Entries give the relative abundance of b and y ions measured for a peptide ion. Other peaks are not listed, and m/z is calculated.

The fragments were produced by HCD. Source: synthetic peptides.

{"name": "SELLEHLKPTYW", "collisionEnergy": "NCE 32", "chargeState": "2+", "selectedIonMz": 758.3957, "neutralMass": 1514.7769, "mz_values": [1311.6943, 1299.7096, 1186.6255, 1148.6310, 1073.5415, 950.5306, 944.4988, 822.4356, 807.4399, 709.3515, 694.3559, 656.3508, 650.3585, 593.8164, 574.8192, 572.2926, 566.2609, 537.2744, 524.2953, 472.7531, 469.2082, 443.2500, 368.1605, 330.1660, 217.0819, 205.0972], "intensity_values": [9, 8, 17, 17, 26, 46, 38, 64, 23, 53, 42, 21, 22, 14, 4, 12, 63, 6, 4, 16, 4, 17, 59, 84, 100, 50], "annotation": ["b11", "y10", "y9", "b10", "y8", "b8", "y7", "b7", "y6", "b6", "y5", "b11²⁺", "y10²⁺", "y9²⁺", "b10²⁺", "b5", "y4", "y8²⁺", "b9²⁺", "y7²⁺", "y3", "b4", "y2", "b3", "b2", "y1"]}

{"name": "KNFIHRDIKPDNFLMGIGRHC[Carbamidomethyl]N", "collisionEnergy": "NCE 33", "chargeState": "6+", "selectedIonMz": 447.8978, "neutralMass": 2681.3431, "mz_values": [1024.5687, 911.4846, 813.3784, 756.3570, 739.8968, 682.8753, 643.2729, 625.3618, 576.8354, 542.6231, 512.7880, 493.6003, 472.7131, 456.2459, 455.5860, 430.1503, 407.1928, 390.2136, 378.6821, 322.1401, 293.0914, 243.1452, 133.0608], "intensity_values": [7, 4, 24, 10, 7, 13, 54, 4, 12, 15, 14, 8, 97, 17, 5, 6, 100, 4, 15, 9, 19, 4, 18], "annotation": ["b8", "b7", "y7", "y6", "b12²⁺", "b11²⁺", "y5", "b10²⁺", "b9²⁺", "b13³⁺", "b8²⁺", "b12³⁺", "y8²⁺", "b7²⁺", "b11³⁺", "y3", "y7²⁺", "b3", "y6²⁺", "y5²⁺", "y2", "b2", "y1"]}

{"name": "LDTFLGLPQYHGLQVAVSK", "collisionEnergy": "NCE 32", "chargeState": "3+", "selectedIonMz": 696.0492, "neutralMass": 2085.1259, "mz_values": [1326.7164, 1101.6051, 987.0282, 938.5418, 929.5147, 878.9908, 805.4567, 801.4828, 748.9146, 720.4039, 663.8619, 647.3399, 631.3774, 615.3355, 590.3184, 551.3062, 503.3188, 477.2344, 404.2504, 333.2133, 330.1660, 234.1448, 229.1183, 147.1128], "intensity_values": [15, 9, 5, 17, 4, 9, 35, 15, 43, 5, 100, 4, 2, 2, 4, 3, 4, 6, 8, 8, 22, 22, 24, 9], "annotation": ["y12", "y10", "y18²⁺", "y9", "y17²⁺", "y16²⁺", "y15²⁺", "y8", "y14²⁺", "y13²⁺", "y12²⁺", "b6", "y6", "y11²⁺", "b5", "y10²⁺", "y5", "b4", "y4", "y3", "b3", "y2", "b2", "y1"]}

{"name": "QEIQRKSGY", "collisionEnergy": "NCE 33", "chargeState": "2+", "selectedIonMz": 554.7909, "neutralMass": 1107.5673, "mz_values": [980.5160, 927.5007, 870.4792, 851.4734, 783.4471, 738.3893, 655.3522, 610.3307, 490.7616, 464.2540, 454.2296, 435.7432, 426.2403, 371.1925, 369.6983, 326.1347, 305.6690, 258.1085, 239.1026, 182.0812], "intensity_values": [28, 3, 2, 100, 12, 52, 13, 28, 16, 43, 12, 9, 32, 9, 9, 8, 2, 28, 14, 20], "annotation": ["y8", "b8", "b7", "y7", "b6", "y6", "b5", "y5", "y8²⁺", "b8²⁺", "y4", "b7²⁺", "y7²⁺", "b3", "y6²⁺", "y3", "y5²⁺", "b2", "y2", "y1"]}

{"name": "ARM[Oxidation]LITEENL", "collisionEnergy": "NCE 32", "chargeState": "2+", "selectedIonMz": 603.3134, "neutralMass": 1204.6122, "mz_values": [1074.5248, 960.4819, 831.4458, 831.4393, 718.3618, 702.3967, 605.2777, 601.3490, 488.2650, 480.7446, 416.2233, 375.1874, 375.1809, 351.7020, 246.1448, 132.1019], "intensity_values": [23, 57, 59, 59, 2, 39, 2, 100, 23, 3, 5, 8, 8, 8, 25, 16], "annotation": ["b9", "b8", "y7", "b7", "y6", "b6", "y5", "b5", "b4", "b8²⁺", "b7²⁺", "y3", "b3", "b6²⁺", "y2", "y1"]}

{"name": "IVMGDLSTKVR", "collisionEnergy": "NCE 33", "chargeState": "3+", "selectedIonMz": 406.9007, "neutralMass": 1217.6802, "mz_values": [1006.5350, 875.4945, 818.4730, 703.4461, 590.3621, 553.3054, 503.7711, 503.3300, 438.2509, 409.7402, 402.2823, 352.2267, 295.6847, 274.1874, 252.1686, 213.1598, 175.1190], "intensity_values": [9, 100, 24, 49, 95, 2, 35, 36, 38, 10, 13, 20, 13, 11, 2, 26, 28], "annotation": ["y9", "y8", "y7", "y6", "y5", "y10²⁺", "y9²⁺", "y4", "y8²⁺", "y7²⁺", "y3", "y6²⁺", "y5²⁺", "y2", "y4²⁺", "b2", "y1"]}